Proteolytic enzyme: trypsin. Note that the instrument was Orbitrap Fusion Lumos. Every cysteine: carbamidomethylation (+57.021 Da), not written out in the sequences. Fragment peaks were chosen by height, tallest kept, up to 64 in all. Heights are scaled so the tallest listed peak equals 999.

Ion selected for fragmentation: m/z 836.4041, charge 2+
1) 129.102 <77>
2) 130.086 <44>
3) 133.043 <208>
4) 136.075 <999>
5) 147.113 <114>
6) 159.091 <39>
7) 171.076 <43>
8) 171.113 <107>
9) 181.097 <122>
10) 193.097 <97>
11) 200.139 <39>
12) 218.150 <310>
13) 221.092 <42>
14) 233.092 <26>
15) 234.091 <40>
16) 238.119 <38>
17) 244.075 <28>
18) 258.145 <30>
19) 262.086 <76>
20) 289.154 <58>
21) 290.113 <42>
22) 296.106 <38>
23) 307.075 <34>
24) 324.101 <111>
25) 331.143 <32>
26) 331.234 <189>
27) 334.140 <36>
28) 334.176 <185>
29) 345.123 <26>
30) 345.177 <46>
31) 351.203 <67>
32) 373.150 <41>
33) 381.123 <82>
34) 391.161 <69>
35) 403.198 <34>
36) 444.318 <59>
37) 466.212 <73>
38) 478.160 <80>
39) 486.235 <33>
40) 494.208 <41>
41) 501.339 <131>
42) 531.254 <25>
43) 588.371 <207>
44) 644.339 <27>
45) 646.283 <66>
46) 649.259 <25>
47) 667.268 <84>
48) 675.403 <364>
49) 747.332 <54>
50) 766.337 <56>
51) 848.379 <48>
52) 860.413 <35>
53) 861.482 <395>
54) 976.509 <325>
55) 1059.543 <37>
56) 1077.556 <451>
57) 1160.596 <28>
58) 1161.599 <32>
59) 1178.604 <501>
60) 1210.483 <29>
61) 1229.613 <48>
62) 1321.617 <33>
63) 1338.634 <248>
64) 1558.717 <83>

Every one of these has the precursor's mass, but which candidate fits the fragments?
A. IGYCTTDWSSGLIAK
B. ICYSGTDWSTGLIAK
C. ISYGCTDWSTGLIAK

Candidate A, IGYCTTDWSSGLIAK.

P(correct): 0.99
Fragment annotation: 136.075: imm(Y), 1178.604: y11+, 1077.556: y10+, 861.482: y8+, 675.403: y7+, 976.509: y9+, 218.150: y2+, 1338.634: y12+, 133.043: imm(C(cam)), 588.371: y6+, 331.234: y3+, 334.176: b3+, 501.339: y5+, 147.113: y1+, 324.101: internal-YC, 171.113: b2+, 193.097: internal-GY-CO, 1558.717: y14+, 381.123: internal-GYC, 478.160: internal-CTTD, 129.102: y1-H2O+, 262.086: internal-CT, 466.212: a4+, 444.318: y4+, 345.177: internal-SSGL, 130.086: y1-NH3+, 221.092: internal-GY, 494.208: b4+, 234.091: internal-CT-CO, 200.139: y2-H2O+, 159.091: imm(W), 296.106: internal-YC-CO, 1059.543: y10-H2O+, 1321.617: y12-NH3+, 1161.599: y11-H2O+ 13C, 258.145: internal-SGL, 1210.483: b11-H2O+, 1160.596: y11-H2O+, 244.075: internal-CT-H2O